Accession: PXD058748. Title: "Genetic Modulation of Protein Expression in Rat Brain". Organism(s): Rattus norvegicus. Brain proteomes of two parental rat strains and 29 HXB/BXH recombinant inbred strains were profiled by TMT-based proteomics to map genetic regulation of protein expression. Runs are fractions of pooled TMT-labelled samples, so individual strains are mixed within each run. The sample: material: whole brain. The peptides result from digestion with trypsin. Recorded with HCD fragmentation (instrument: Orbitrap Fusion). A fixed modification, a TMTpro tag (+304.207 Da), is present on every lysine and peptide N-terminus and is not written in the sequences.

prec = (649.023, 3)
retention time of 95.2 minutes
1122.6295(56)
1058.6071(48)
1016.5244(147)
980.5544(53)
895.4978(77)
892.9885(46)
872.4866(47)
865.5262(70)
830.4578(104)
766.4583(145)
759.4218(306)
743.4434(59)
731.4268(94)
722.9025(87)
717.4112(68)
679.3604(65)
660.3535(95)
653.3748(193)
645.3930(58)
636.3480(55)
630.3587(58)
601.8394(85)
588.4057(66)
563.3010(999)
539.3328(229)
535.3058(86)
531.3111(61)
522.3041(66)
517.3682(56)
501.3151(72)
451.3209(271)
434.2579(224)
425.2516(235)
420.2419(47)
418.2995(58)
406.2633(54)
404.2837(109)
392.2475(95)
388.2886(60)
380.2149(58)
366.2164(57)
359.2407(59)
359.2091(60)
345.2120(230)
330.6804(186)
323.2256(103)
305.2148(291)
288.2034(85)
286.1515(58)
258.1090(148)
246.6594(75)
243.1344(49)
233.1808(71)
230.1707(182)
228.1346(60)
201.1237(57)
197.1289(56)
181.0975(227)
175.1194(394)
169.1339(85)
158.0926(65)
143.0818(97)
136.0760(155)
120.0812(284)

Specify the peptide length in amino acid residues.
Residues: 15.

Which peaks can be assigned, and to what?
175.1194 → y1
288.2034 → y2
359.2407 → y3
434.2579 → b1
563.3010 → b2
660.3535 → b3
759.4218 → b4
830.4578 → b5
1016.5244 → b7
158.0926 → y1-NH3
539.3328 → y5-CH4SO
653.3748 → y6-CH4SO
766.4583 → y7-CH4SO
865.5262 → y8-CH4SO
980.5544 → y9-CH4SO
1122.6295 → y11-CH4SO
406.2633 → a1
535.3058 → a2
731.4268 → a4
258.1090 → internal AAD
305.2148 → tag ion

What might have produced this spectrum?
EEPVAADVINPM(+15.99)ALR
Probability correct: 90%
Another precursor seems to contribute: IRQEEIEIEVVQR, 3+, precursor 649.04. Ions: y4 501.3151, y5 630.3587, y6 743.4434, y7 872.4866